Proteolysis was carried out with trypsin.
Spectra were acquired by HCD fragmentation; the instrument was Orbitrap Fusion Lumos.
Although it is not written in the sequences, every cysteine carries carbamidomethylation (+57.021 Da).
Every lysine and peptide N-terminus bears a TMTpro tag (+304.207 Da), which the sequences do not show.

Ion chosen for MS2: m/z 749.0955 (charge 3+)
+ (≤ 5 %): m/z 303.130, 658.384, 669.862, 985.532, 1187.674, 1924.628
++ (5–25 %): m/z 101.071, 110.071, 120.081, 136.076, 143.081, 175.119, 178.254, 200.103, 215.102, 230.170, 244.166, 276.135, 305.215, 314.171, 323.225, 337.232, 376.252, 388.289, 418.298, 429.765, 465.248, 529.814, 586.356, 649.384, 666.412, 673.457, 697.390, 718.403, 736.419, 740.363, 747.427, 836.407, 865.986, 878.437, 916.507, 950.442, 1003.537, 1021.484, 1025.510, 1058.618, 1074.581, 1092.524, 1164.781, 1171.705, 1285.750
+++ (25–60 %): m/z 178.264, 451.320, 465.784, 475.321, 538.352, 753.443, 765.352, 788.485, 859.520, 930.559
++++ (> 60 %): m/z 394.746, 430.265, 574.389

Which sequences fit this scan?
AVVVN[+0.9840]AAQLASYSQSK, 99%

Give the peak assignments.
101.071 imm(Q); 136.076 imm(Y); 143.081 int AA; 200.103 int AQ; 215.102 int VN[+0.9840]; 303.130 int SQS; 305.215 intact tag; 314.171 int VVN[+0.9840]; 376.252 b1; 451.320 y1; 475.321 b2; 538.352 y2; 574.389 b3; 649.384 y3-NH3; 666.412 y3; 673.457 b4; 736.419 y4-NH3; 753.443 y4; 788.485 b5; 859.520 b6; 916.507 y5; 930.559 b7; 985.532 y6-H2O; 1003.537 y6; 1058.618 b8; 1074.581 y7; 1171.705 b9